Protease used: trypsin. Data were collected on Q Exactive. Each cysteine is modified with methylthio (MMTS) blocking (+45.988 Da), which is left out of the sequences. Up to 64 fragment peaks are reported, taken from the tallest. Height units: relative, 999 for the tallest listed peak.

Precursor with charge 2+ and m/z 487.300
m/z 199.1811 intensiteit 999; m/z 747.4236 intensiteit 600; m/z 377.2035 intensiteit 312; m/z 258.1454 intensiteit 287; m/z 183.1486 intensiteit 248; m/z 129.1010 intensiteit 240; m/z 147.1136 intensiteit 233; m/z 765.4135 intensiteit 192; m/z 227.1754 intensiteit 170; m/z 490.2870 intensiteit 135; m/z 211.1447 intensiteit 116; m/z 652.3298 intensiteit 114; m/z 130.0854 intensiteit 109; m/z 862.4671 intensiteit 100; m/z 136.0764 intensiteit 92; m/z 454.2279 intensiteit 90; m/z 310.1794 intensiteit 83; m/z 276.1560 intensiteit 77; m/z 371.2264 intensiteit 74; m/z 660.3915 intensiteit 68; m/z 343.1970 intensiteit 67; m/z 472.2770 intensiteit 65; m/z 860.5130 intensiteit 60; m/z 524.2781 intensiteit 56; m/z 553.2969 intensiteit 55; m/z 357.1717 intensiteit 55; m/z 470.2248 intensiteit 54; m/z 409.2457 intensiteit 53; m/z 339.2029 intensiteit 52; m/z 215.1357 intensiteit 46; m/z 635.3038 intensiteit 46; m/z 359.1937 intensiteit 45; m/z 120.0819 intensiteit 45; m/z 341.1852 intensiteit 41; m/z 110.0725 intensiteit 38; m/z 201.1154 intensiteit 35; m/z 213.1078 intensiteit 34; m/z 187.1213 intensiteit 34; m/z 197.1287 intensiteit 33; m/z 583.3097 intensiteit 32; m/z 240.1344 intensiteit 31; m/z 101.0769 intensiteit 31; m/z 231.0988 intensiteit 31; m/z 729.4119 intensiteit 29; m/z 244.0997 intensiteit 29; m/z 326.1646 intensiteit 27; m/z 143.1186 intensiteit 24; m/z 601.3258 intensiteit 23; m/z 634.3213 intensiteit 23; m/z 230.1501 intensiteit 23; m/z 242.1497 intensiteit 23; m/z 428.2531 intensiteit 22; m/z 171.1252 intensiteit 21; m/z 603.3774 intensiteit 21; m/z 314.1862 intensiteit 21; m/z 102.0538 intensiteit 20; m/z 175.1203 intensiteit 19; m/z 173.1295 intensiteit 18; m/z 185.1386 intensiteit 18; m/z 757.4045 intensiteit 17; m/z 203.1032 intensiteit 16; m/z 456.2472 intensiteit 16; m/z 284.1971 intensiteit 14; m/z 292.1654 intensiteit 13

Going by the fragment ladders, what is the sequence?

The precursor is at m/z 487.300, its charge is 2+, and its neutral mass is 972.585 Da.

y series (read from the C-terminus; start 19.018, water plus a proton):
y1 147.1136: +128.0958 = K
y2 276.1560: +129.0424 = E
y3 377.2035: +101.0475 = T
y4 490.2870: +113.0835 = L/I
y5 603.3774: +113.0904 = L/I
y6 660.3915: +57.0141 = G
y7 747.4236: +87.0321 = S
y8 860.5130: +113.0894 = L/I
Going from the last y ion to the whole peptide (MH+): 113.08 = L/I

b series, N-terminal end first, starting from the mass of a proton (1.007):
b2 227.1754: +226.1681 = possibly L/I + L/I
b4 371.2264: +144.0510 = a gap, perhaps G + S

The assignment is LISGIITEK, and calculation gives its mass as 972.586 Da. The ladders do not distinguish L from I.

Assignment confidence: 99%
Peaks accounted for: 102.05 imm E | 129.10 y1-H2O | 130.09 y1-NH3 | 147.11 y1 | 199.18 a2 | 203.10 internal-TE-CO | 227.18 b2 | 231.10 internal-TE | 258.15 y2-H2O | 276.16 y2 | 284.20 internal-GII | 359.19 y3-H2O | 371.23 b4 | 377.20 y3 | 472.28 y4-H2O | 490.29 y4 | 603.38 y5 | 660.39 y6 | 729.41 y7-H2O | 747.42 y7 | 860.51 y8